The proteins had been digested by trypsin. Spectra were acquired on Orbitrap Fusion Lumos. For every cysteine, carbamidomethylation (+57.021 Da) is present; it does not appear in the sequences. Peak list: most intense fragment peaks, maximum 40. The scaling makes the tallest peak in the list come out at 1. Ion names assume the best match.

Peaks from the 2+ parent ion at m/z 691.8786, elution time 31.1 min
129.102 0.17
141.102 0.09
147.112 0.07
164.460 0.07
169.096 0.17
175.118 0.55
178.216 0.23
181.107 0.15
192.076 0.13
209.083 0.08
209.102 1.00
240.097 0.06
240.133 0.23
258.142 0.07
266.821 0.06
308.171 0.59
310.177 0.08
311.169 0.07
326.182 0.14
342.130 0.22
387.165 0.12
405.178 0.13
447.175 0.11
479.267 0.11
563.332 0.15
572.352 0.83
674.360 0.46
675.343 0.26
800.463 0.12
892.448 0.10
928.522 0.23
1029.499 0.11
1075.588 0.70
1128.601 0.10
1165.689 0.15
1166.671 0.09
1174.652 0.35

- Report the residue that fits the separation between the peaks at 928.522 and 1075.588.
  It works out to 147.066, which fits phenylalanine (F) (residue mass 147.068).

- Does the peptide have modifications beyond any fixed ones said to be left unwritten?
  None to report.

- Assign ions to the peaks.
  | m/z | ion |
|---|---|
| 175.118 | y1 +R |
| 572.352 | y5 |
| 800.463 | y7 +ID |
| 928.522 | y8 +Q |
| 1075.588 | y9 +F |
| 1174.652 | y10 +V |
| 209.102 | b2 +AH |
| 308.171 | b3 +V |
| 181.107 | a2 |
| 141.102 | internal PA-CO |
| 169.096 | internal PA |

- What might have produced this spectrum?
  AHVFQIDPATKR
ID confidence: 0.99

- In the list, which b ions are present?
  b2 and b3.